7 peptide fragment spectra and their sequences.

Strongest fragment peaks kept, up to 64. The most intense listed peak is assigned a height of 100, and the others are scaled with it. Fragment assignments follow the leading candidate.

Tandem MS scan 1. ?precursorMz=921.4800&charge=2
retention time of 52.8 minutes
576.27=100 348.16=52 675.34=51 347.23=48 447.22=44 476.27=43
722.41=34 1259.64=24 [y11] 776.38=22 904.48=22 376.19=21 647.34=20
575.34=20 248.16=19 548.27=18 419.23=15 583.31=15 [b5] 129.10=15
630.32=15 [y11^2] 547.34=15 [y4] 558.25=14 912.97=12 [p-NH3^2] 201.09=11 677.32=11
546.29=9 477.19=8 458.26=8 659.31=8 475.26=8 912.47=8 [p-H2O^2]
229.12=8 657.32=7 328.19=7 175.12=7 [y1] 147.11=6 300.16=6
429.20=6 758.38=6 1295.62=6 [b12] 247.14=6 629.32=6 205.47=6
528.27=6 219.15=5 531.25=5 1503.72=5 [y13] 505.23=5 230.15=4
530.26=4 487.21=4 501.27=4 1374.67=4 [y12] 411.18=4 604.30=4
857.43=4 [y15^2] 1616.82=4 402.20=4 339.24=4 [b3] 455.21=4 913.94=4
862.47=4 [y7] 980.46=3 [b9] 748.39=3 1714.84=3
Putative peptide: KPIEDPANDTVDFPKR, 90%
Monoisotopic mass: 1840.9319 Da; Precursor error: +7.3 ppm; Bond coverage: 7 of 15; Protein's organism: Homo sapiens; Precursor neutral mass: 1840.945 Da

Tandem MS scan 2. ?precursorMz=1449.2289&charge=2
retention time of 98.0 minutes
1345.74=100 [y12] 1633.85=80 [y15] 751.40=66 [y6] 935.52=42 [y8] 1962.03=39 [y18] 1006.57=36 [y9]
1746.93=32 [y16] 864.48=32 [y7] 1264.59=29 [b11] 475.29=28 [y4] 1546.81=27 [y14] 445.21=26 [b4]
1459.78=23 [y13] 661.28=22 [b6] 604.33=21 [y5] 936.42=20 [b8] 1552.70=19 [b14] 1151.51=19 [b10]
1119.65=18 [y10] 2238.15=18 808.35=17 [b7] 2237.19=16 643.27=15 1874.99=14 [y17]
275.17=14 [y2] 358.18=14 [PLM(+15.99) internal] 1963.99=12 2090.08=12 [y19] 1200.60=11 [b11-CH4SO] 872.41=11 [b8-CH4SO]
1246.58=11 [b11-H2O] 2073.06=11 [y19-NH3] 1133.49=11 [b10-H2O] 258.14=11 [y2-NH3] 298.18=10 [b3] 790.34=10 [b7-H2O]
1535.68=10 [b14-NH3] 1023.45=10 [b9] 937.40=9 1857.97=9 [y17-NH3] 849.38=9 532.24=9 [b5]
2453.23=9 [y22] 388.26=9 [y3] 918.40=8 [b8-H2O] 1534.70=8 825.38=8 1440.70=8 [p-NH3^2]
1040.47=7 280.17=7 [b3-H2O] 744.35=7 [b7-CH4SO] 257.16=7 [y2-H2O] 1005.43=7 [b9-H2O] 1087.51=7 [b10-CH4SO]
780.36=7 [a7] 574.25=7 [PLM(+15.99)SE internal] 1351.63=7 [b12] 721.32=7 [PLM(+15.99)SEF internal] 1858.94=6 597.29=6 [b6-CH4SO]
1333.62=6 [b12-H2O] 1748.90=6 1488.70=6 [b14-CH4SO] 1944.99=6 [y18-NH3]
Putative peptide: SPLM(+15.99)SEFQSQISSNPELAAIFESIQK, 99%
Monoisotopic mass: 2896.4164 Da; Precursor error: +9.2 ppm; Bond coverage: 21 of 25; Protein's organism: Homo sapiens; Precursor neutral mass: 2896.443 Da

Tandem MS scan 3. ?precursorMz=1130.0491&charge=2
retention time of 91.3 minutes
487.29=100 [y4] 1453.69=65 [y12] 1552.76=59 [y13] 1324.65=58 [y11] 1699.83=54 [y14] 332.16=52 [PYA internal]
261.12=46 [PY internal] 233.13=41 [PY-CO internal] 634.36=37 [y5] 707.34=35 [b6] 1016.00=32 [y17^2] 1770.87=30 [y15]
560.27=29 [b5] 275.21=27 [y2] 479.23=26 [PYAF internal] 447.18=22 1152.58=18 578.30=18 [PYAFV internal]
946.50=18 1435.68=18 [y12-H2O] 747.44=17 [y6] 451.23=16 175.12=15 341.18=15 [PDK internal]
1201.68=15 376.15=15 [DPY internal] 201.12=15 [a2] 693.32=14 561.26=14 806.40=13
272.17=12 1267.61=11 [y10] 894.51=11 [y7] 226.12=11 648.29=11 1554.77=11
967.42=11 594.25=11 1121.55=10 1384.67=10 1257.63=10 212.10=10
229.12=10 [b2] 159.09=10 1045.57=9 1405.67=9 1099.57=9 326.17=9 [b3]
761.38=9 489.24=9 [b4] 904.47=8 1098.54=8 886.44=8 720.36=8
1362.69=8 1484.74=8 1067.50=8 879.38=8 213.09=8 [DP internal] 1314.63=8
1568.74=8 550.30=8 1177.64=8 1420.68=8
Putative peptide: IDPYAFVEGDEEFLFPDKK, 99%
Monoisotopic mass: 2258.0783 Da; Precursor error: +2.4 ppm; Bond coverage: 13 of 18; Protein's organism: Homo sapiens; Precursor neutral mass: 2258.084 Da

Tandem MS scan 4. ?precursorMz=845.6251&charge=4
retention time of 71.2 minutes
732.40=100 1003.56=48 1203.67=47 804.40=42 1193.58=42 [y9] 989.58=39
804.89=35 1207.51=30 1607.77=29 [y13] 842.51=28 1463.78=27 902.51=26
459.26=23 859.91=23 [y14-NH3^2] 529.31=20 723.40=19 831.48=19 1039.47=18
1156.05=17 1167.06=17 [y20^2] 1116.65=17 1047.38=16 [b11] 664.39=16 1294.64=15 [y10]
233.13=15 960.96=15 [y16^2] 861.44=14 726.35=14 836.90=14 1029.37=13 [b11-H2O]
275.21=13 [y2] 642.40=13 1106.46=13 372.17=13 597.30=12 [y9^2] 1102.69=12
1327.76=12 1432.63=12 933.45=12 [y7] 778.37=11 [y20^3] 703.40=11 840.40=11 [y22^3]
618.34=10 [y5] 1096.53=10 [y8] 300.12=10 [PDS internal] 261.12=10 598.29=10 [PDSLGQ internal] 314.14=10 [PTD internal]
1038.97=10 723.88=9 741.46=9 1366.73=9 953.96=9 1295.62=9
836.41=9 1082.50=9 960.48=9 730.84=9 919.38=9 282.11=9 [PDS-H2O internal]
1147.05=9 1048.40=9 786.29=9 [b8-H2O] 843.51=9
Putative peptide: DGDTQTDAGGEPDSLGQQPTDTPYEWDLDKK, 90%
Monoisotopic mass: 3378.4648 Da; Precursor error: +1.9 ppm; Bond coverage: 10 of 30; Protein's organism: Homo sapiens; Precursor neutral mass: 3378.471 Da

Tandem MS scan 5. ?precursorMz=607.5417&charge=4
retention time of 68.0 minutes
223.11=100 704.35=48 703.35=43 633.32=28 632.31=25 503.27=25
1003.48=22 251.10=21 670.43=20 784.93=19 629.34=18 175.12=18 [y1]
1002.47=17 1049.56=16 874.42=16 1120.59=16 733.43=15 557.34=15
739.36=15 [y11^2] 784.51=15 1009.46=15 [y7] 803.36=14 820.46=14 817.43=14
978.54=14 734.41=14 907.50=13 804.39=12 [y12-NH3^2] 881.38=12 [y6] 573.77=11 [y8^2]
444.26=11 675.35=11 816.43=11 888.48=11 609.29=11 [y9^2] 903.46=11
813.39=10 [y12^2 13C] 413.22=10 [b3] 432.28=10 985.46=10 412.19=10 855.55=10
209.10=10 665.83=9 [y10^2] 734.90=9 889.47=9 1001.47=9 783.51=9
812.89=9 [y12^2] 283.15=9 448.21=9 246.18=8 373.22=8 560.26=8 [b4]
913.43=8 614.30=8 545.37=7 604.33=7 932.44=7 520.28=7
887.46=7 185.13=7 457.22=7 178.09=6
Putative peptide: RQQM(+15.99)QDFFLAHKDEEWFR, 90%
Monoisotopic mass: 2426.1226 Da; Precursor error: +6.2 ppm; Bond coverage: 10 of 17; Protein's organism: Homo sapiens; Precursor neutral mass: 2426.138 Da

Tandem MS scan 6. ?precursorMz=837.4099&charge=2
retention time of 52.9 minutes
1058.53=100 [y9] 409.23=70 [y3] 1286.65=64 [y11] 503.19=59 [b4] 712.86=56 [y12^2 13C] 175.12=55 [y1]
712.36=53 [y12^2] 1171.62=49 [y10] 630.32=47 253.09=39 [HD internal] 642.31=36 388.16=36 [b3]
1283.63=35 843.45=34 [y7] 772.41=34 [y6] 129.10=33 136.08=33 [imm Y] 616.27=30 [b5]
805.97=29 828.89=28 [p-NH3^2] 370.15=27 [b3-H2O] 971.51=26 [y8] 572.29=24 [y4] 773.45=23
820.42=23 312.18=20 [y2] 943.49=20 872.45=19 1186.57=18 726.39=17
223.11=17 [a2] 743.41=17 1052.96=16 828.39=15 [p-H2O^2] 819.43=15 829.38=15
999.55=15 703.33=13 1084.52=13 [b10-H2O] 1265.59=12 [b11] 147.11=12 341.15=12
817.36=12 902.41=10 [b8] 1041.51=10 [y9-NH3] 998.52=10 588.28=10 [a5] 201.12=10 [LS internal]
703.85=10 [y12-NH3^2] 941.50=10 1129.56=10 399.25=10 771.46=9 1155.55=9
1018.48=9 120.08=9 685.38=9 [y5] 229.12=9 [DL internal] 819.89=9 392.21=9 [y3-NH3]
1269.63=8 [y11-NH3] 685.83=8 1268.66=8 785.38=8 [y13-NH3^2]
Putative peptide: SYHDLSQASLYPHR, 99%
Monoisotopic mass: 1672.7958 Da; Precursor error: +5.7 ppm; Bond coverage: 12 of 13; Protein's organism: Homo sapiens; Precursor neutral mass: 1672.805 Da

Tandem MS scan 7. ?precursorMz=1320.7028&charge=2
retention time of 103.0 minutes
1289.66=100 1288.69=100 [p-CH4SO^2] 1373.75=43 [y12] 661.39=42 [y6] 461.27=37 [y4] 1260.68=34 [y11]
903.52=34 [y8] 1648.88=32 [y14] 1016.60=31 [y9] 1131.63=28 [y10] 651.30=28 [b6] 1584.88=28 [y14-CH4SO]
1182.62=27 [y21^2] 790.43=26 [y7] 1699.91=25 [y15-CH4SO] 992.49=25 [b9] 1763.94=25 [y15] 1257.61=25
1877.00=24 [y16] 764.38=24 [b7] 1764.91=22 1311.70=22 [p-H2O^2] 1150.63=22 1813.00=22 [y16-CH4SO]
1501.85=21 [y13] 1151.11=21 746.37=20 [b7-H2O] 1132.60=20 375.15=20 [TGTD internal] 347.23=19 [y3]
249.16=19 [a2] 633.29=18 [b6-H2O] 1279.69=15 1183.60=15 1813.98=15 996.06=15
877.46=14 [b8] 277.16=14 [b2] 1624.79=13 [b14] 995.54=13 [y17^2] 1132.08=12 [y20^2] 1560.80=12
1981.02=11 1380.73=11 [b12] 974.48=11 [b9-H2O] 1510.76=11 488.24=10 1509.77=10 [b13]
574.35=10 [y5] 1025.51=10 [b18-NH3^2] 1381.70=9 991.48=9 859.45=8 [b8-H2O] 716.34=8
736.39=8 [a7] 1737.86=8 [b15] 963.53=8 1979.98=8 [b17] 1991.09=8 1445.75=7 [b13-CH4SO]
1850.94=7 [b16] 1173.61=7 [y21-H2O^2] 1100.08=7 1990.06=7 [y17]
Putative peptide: YITGTDILDM(+15.99)KLEDILESINSIK, 90%
Monoisotopic mass: 2639.3616 Da; Precursor error: +11.2 ppm; Bond coverage: 17 of 22; Protein's organism: Homo sapiens; Precursor neutral mass: 2639.391 Da

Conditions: Sampled organism(s): Homo sapiens. Protein digestion was performed with trypsin. How were the spectra acquired? On Q Exactive HF, using HCD.